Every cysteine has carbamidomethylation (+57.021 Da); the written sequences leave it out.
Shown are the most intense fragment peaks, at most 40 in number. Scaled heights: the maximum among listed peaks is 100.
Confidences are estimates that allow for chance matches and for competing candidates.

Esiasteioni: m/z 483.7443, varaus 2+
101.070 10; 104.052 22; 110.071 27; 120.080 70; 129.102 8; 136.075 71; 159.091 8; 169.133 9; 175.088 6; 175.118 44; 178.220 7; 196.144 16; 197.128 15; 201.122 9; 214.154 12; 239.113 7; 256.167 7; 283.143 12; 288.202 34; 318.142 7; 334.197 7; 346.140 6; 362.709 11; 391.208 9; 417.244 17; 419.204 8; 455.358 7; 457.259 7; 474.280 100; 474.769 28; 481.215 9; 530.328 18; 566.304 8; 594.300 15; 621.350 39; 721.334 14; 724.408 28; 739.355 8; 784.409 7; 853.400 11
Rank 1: [Glu->pyro-Glu]-EAYFWLR - leaning
Observed mass: 965.474 Da
Identified fragments:
immonium F: 120.080
immonium Y: 136.075
immonium W: 159.091
y1: 175.118
y2: 288.202
a3: 318.142
b3: 346.140
y3-17: 457.259
y3: 474.280
y4: 621.350
y5: 784.409

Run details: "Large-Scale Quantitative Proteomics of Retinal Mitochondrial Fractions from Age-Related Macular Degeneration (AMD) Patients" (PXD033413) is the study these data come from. The sample is from Homo sapiens. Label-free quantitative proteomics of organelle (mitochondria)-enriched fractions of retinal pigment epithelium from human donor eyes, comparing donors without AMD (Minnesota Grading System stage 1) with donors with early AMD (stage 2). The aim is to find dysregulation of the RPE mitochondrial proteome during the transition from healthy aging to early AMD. Recorded for this sample: material: retinal pigment epithelium, organelle-enriched fraction; clinical group: early AMD (Minnesota Grading System stage 2). The digestion used trypsin. What were the spectra measured on? Orbitrap Fusion Lumos.